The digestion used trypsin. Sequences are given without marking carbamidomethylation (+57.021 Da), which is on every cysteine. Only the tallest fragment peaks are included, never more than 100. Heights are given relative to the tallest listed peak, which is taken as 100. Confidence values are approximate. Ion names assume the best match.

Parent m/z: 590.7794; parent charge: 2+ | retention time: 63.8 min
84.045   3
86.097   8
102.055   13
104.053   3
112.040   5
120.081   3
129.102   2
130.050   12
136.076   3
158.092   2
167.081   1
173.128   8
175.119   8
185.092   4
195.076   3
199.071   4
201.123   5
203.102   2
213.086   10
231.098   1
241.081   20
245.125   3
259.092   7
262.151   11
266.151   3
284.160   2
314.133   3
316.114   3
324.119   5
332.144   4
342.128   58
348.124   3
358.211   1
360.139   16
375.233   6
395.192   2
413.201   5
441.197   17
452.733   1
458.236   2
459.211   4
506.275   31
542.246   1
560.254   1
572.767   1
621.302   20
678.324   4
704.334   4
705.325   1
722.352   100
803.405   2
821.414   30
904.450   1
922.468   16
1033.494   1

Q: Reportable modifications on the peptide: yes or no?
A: Yes. What should be reported: acetylation on the N-terminus.

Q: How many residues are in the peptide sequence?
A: Its length is 10 residues.

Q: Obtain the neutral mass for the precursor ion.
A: First m/z − 1.00728, then × 2: 1179.544 Da.

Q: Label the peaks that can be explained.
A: 175.119 [y1], 262.151 [y2], 375.233 [y3], 506.275 [y4], 621.302 [y5], 722.352 [y6], 821.414 [y7], 922.468 [y8], 130.050 [b1], 259.092 [b2], 360.139 [b3], 459.211 [b4], 560.254 [b5], 158.092 [y1-NH3], 245.125 [y2-NH3], 358.211 [y3-NH3], 704.334 [y6-H2O], 705.325 [y6-NH3], 803.405 [y7-H2O], 904.450 [y8-H2O], 452.733 [y8-H2O(2+)], 1033.494 [y9-H2O], 241.081 [b2-H2O], 342.128 [b3-H2O], 441.197 [b4-H2O], 542.246 [b5-H2O], 102.055 [a1], 231.098 [a2], 332.144 [a3], 173.128 [int(TV-CO)], 201.123 [int(TV)], 348.124 [int(TDM)], 84.045 [imm. E-H2O], 86.097 [imm. L/I], 104.053 [imm. M]

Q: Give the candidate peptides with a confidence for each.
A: (+42.01)-SETVTDMLSR
Conf.: near certain, 99%

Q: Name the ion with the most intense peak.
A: The ion y6 gives the peak at m/z 722.352; it corresponds to the last 6 residues (TDMLSR), charge 1+.

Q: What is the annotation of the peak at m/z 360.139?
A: For m/z 360.139, the assignment is b3: the first 3 residues (SET), charge 1+.

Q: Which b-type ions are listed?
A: b1, b2, b3, b4 and b5.